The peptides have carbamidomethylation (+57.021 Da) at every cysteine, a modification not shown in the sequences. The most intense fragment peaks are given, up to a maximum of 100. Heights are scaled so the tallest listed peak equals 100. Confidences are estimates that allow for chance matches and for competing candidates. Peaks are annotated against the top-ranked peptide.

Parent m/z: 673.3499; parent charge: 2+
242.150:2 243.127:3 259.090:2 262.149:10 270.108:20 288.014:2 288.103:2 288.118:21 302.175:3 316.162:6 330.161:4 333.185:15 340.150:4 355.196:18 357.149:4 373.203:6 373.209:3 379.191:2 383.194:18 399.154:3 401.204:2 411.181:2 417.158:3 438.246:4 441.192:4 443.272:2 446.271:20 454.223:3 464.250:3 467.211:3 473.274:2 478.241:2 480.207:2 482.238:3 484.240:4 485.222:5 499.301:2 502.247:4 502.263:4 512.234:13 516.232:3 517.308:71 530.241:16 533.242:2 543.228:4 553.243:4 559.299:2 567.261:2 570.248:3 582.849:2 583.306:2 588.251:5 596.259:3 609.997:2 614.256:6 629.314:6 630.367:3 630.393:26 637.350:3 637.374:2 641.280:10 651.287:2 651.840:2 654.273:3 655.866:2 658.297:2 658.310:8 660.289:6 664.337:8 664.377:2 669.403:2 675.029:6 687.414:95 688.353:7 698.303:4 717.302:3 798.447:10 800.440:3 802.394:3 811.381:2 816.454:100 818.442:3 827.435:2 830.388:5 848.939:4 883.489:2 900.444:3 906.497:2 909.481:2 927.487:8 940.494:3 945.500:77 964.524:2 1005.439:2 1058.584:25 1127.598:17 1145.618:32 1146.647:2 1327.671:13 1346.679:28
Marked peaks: 262.149 = y2 +SR, 333.185 = y3 +A, 446.271 = y4 +L, 517.308 = y5 +A, 630.393 = y6 +I, 687.414 = y7 +G, 816.454 = y8 +E, 945.500 = y9 +E, 1058.584 = y10 +L, 1145.618 = y11 +S, 288.118 = b3 +AES, 401.204 = b4 +L, 530.241 = b5 +E, 900.444 = b9, 316.162 = y3-NH3, 499.301 = y5-H2O, 669.403 = y7-H2O, 798.447 = y8-H2O, 927.487 = y9-H2O, 464.250 = y9-H2O 2+, 1127.598 = y11-H2O, 629.314 = y12-NH3 2+, 270.108 = b3-H2O, 383.194 = b4-H2O, 512.234 = b5-H2O, 641.280 = b6-H2O, 698.303 = b7-H2O, 811.381 = b8-H2O, 373.209 = a4, 502.247 = a5, 664.337 = p-H2O 2+, 242.150 = GIA internal, 259.090 = EE internal
Proposed peptides:
* AESLEEGIALASR (99%)
Modifications: none
Calculated monoisotopic mass: 1344.6885 Da
Mass error: -2.4 ppm
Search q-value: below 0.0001
Neutral mass: 1344.685 Da
Stretches of unproven order: A1-E2, S12-R13

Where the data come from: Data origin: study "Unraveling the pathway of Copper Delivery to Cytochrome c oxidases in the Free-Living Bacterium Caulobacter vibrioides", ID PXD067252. The sample was obtained from Caulobacter vibrioides NA1000. Conditions of this sample: strain: NA1000; material: whole cells. Proteins were proteolysed with trypsin. Spectra from timsTOF Pro.